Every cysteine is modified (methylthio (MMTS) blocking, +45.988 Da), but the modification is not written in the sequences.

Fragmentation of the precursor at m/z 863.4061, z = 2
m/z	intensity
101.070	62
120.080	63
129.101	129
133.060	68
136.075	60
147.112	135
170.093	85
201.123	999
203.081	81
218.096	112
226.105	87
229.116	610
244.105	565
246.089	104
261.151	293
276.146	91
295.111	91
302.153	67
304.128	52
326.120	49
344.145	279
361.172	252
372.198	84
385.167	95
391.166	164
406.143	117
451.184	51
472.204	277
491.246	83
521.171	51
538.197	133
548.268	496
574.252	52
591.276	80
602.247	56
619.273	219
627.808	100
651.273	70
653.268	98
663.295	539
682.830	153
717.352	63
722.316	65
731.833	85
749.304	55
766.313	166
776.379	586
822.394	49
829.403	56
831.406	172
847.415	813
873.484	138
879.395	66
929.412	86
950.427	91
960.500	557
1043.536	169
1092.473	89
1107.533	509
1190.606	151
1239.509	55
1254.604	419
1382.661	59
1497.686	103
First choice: DIDQFM(ox)LALDGTENK, near certain, 99%
Mods: oxidation on M6 | Molecular formula: C73H116N18O28S | Theoretical neutral mass: 1724.7927 Da | Precursor error: +2.9 ppm | Explained intensity: 71% | Backbone bonds with an ion: 11 of 14 | Protein: Enolase (HPBE_LOCUS19274, A0A183GB30) | Protein positions: 89-103 | Protein's organism: Heligmosomoides polygyrus | Neutral mass: 1724.798 Da
Peak labels:
147.112 → y1 +K
491.246 → y4 +TEN
548.268 → y5 +G
663.295 → y6 +D
776.379 → y7 +L
847.415 → y8 +A
960.500 → y9 +L
1107.533 → y10 +M(ox)
1254.604 → y11 +F
627.808 → y11 2+
1382.661 → y12 +Q
1497.686 → y13 +D
229.116 → b2 +DI
344.145 → b3 +D
472.204 → b4 +Q
619.273 → b5 +F
766.313 → b6 +M(ox)
879.395 → b7 +L
950.427 → b8 +A
129.101 → y1-H2O
829.403 → y8-H2O
1043.536 → y10-CH4SO
1190.606 → y11-CH4SO
682.830 → y12-H2O 2+
602.247 → b5-NH3
201.123 → a2
591.276 → a5
831.406 → precursor-CH4SO 2+
295.111 → int FM(ox)
538.197 → int DQFM(ox)
101.070 → imm Q
120.080 → imm F

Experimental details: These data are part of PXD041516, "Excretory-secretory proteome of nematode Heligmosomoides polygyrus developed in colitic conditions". Sample: Heligmosomoides polygyrus bakeri. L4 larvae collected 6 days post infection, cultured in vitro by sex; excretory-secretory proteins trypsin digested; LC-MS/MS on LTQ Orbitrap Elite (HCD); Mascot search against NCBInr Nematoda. Sample conditions: material: excretory-secretory products; time: L4 stage (6 days post infection). Proteins were proteolysed with trypsin. Spectra from LTQ Orbitrap Elite.